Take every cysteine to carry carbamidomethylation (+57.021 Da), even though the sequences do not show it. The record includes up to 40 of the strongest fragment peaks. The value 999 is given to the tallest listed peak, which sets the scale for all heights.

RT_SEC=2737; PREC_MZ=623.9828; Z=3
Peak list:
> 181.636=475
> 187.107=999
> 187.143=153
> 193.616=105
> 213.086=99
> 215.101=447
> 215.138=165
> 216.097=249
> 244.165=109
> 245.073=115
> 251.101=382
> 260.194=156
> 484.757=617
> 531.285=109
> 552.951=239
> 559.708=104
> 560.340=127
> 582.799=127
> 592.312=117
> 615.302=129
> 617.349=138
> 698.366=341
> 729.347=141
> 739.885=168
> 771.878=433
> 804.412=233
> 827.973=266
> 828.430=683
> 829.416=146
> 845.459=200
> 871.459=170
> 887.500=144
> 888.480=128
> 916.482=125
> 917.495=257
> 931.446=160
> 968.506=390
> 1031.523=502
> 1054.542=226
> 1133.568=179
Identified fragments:
- 187.107: a2
- 215.101: b2
- 260.194: y2
- 560.340: y6
- 582.799: y11-H2O++
- 698.366: y13++
- 739.885: y14-CH4SO++
- 771.878: y14++
- 804.412: y8
- 828.430: y15++
- 917.495: y9
- 1054.542: y10
First choice: DVLM(ox)NVQHIDEAASAIK
Confidence: confident, 99%
Elemental formula: C79H132N22O28S
Monoisotopic mass: 1868.9302 Da
Precursor error: -1.9 ppm
Intensity explained: 42%
Bonds covered: 8 of 16
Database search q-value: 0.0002
From protein: Vacuolar amino acid transporter 1 (AVT1, P47082)
Residues: 496-512
Neutral mass: 1868.927 Da

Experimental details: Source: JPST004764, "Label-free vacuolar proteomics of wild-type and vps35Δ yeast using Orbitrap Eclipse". Species: Saccharomyces cerevisiae. Sample conditions: strain: BY4741; material: isolated vacuoles; genotype: wild type; time: stationary phase. Enzymatic digestion was performed using trypsin. Fragmentation by HCD; spectra measured on Orbitrap Eclipse.